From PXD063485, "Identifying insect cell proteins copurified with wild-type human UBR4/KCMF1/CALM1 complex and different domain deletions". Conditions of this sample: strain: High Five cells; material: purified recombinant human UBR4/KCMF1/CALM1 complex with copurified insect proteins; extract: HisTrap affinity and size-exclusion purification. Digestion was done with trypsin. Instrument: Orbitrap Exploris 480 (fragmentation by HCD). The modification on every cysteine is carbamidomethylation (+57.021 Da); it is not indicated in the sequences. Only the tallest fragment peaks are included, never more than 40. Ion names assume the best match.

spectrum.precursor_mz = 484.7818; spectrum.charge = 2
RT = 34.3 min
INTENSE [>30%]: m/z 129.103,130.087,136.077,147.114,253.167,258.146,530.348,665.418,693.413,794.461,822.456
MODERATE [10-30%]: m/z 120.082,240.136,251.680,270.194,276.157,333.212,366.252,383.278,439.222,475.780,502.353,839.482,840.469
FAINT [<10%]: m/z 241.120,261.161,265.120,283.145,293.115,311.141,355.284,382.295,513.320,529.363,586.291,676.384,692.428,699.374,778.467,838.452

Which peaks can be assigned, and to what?
129.103 [y(1)-H2O], 822.456 [b(6)], 693.413 [b(5)], 130.087 [y(1)-NH3], 794.461 [a(6)], 147.114 [y(1)], 530.348 [b(4)], 665.418 [a(5)], 136.077 [Y immonium], 258.146 [y(2)-H2O], 253.167 [b(2)-NH3], 502.353 [a(4)], 270.194 [b(2)], 276.157 [y(2)], 383.278 [b(3)], 120.082 [F immonium], 439.222 [y(3)], 366.252 [b(3)-NH3], 475.780 [precursor-H2O++], 699.374 [y(5)], 513.320 [b(4)-NH3], 586.291 [y(4)], 293.115 [int. YE], 355.284 [a(3)], 265.120 [int. YE-CO], 311.141 [int. FY], 838.452 [y(6)-NH3], 676.384 [b(5)-NH3], 261.161 [int. IF], 283.145 [int. FY-CO]

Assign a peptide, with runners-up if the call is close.
LRIFYEK, 0.99

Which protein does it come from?
40S ribosomal protein S6 (LOC113503306, A0A7E5WJQ8), residues 24 to 30.

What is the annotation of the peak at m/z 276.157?
You are looking at y(2) at m/z 276.157, which corresponds to the last 2 residues (EK), charge 1+.

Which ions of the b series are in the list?
b2, b3, b4, b5 and b6.

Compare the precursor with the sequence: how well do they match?
Theoretical m/z 484.7818; mass error -0.1 ppm.